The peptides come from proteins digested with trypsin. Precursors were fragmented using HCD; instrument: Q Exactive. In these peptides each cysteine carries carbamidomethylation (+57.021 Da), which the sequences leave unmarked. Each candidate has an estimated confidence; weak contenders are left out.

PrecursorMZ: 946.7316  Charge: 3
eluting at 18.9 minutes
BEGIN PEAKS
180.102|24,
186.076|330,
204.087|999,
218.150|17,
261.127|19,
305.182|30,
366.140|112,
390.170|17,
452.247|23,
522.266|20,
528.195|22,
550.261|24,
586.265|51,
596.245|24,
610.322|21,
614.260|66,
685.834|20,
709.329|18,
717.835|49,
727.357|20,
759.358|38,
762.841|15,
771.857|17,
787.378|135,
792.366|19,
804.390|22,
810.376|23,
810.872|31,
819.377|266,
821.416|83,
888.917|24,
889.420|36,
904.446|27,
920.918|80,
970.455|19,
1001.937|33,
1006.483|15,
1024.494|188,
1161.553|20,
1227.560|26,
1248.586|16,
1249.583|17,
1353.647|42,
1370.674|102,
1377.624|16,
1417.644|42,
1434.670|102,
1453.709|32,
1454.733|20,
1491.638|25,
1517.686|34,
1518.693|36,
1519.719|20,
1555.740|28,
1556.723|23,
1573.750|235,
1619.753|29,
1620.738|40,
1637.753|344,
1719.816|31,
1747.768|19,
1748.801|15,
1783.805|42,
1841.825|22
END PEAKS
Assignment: IM[Oxidation]ESHPN[Glycan:HexNAc3Hex4Fuc1]GTFSAK
Certainty: 0.90
Modified residues: oxidation on M2 and an N-glycan of composition HexNAc3Hex4Fuc1 on N7 | Formula: C115H184N20O60S | Precursor error: +1.7 ppm | Bond coverage: 7 of 12 | Stretches of unproven order: I1-M2, S4-H5, P6-N7, G8-T9, A12-K13
Peak assignments:
- 186.076: HexNAc-H2O
- 204.087: HexNAc
- 218.150: y_2
- 261.127: b_2
- 305.182: y_3
- 366.140: HexHexNAc
- 390.170: b_3
- 452.247: y_4
- 528.195: Hex2HexNAc
- 550.261: b_5-CH4SO
- 586.265: a_5
- 596.245: b_5-H2O
- 610.322: y_6
- 614.260: b_5
- 717.835: Y0++
- 804.390: y_8-NH3
- 819.377: Y1++
- 821.416: y_8
- 920.918: Y2++
- 1001.937: Y3++
- 1434.670: Y0
- 1637.753: Y1
- 1783.805: Y1+Fuc